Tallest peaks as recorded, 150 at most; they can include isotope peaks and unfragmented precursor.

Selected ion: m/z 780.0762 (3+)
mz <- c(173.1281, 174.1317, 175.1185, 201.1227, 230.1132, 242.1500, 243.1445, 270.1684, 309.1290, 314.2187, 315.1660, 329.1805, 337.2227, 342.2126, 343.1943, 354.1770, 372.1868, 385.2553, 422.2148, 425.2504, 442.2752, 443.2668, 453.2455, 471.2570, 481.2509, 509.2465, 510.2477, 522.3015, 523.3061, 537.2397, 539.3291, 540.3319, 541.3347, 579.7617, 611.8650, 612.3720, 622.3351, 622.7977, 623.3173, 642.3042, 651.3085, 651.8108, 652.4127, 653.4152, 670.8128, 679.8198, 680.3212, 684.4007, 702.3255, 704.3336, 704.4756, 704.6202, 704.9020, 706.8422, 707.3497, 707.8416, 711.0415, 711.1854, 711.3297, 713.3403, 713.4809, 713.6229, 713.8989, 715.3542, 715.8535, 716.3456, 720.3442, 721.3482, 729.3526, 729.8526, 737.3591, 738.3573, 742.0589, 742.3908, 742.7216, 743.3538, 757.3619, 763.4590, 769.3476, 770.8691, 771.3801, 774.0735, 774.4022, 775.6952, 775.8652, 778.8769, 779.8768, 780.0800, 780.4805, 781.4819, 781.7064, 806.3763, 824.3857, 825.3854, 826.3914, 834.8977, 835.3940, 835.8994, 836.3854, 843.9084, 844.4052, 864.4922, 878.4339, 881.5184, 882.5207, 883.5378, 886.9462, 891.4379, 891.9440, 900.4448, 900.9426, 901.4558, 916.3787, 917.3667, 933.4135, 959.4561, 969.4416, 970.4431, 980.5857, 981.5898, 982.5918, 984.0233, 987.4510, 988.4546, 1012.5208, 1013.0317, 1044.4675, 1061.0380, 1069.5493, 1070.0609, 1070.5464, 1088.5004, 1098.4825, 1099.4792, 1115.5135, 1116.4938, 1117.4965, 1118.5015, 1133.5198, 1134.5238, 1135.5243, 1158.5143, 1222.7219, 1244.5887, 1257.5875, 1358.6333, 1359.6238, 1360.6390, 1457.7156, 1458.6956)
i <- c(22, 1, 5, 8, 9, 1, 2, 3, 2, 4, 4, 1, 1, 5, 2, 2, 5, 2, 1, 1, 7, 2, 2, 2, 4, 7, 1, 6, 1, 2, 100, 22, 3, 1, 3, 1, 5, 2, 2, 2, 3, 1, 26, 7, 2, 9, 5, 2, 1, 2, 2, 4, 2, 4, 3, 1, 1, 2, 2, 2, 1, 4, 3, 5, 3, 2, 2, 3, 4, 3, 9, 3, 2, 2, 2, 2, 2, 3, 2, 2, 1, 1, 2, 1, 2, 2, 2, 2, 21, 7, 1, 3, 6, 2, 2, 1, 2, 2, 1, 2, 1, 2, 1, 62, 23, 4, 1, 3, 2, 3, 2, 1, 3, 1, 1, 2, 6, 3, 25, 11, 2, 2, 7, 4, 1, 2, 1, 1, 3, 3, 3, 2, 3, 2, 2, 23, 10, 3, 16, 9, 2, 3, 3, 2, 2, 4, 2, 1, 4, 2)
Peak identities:
| m/z | ion |
|---|---|
| 175.12 | y1 |
| 385.26 | y3 |
| 442.28 | y4 |
| 539.33 | y5 |
| 270.17 | y5²⁺ |
| 652.41 | y6 |
| 881.52 | y8 |
| 980.59 | y9 |
| 1222.72 | y10 |
| 611.87 | y10²⁺ |
| 984.02 | y16²⁺ |
| 1012.52 | y17²⁺ |
| 1069.55 | y18²⁺ |
| 201.12 | b2 |
| 315.17 | b3 |
| 372.19 | b4 |
| 509.25 | b5 |
| 622.34 | b6 |
| 737.36 | b7 |
| 824.39 | b8 |
| 987.45 | b9 |
| 1116.49 | b10 |
| 1358.63 | b11 |
| 679.82 | b11²⁺ |
| 729.35 | b12²⁺ |
| 843.91 | b14²⁺ |
| 900.44 | b15²⁺ |
| 425.25 | y4-NH3 |
| 522.30 | y5-NH3 |
| 864.49 | y8-NH3 |
| 1061.04 | y18-NH3²⁺ |
| 354.18 | b4-H2O |
| 806.38 | b8-H2O |
| 969.44 | b9-H2O |
| 1098.48 | b10-H2O |
| 670.81 | b11-H2O²⁺ |
| 720.34 | b12-H2O²⁺ |
| 770.87 | b13-H2O²⁺ |
| 834.90 | b14-H2O²⁺ |
| 835.39 | b14-NH3²⁺ |
| 891.44 | b15-H2O²⁺ |
| 173.13 | a2 |
| 481.25 | a5 |
| 959.46 | a9 |
| 1088.50 | a10 |
| 774.07 | precursor-H2O³⁺ |
| 780.08 | precursor³⁺ |
| 230.11 | int TQ |
| 242.15 | int QL |
| 309.13 | int NGH |
| 314.22 | int K(gg)V-CO |
| 329.18 | int VTQ |
| 342.21 | int K(gg)V |
| 343.19 | int TQL |
| 422.21 | int NGHL |
| 453.25 | int EK(gg)V-H2O |
| 471.26 | int EK(gg)V |
| 174.13 | a2 iso1 |
| 510.25 | b5 iso1 |
| 523.31 | y5-NH3 iso1 |
| 540.33 | y5 iso1 |
| 541.33 | y5 iso2 |
| 612.37 | y10²⁺ iso1 |
| 653.42 | y6 iso1 |
| 680.32 | b11²⁺ iso1 |
| 729.85 | b12²⁺ iso1 |
| 738.36 | b7 iso1 |
| 774.40 | precursor-H2O³⁺ iso1 |
| 825.39 | b8 iso1 |
| 826.39 | b8 iso2 |
| 835.90 | b14-NH3²⁺ iso1 |
| 844.41 | b14²⁺ iso1 |
| 882.52 | y8 iso1 |
| 891.94 | b15-H2O²⁺ iso1 |
| 900.94 | b15²⁺ iso1 |
| 970.44 | b9-H2O iso1 |
| 981.59 | y9 iso1 |
| 982.59 | y9 iso2 |
| 988.45 | b9 iso1 |
| 1099.48 | b10-H2O iso1 |
| 1117.50 | b10 iso1 |
| 1118.50 | b10 iso2 |
Call: TVNGHLDSYEK(gg)VTQLPGPIR [high, 99%]
Mods: a diglycine remnant of ubiquitin on K11
Theoretical neutral mass: 2337.2077 Da
Error: -0.4 ppm
Intensity explained: 75%
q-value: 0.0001
Protein match: Suppressor of cytokine signaling 3 (Socs3, O35718)
Location: 196-215
Protein's organism: Mus musculus
Order not shown by the fragments: T1-V2, T13-Q14, P18-I19

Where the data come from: This sample is of Mus musculus origin. The study profiles protein ubiquitination in mouse macrophages polarized by different stimuli. Macrophages treated with PBS (control), LPS (pro-inflammatory) or IL-4 (alternative stimulation) were subjected to ubiquitin-remnant (K-ε-GG) peptide enrichment and label-free LC-MS/MS, one run per condition. The digest was prepared with trypsin. Run on Q Exactive, fragmented with HCD.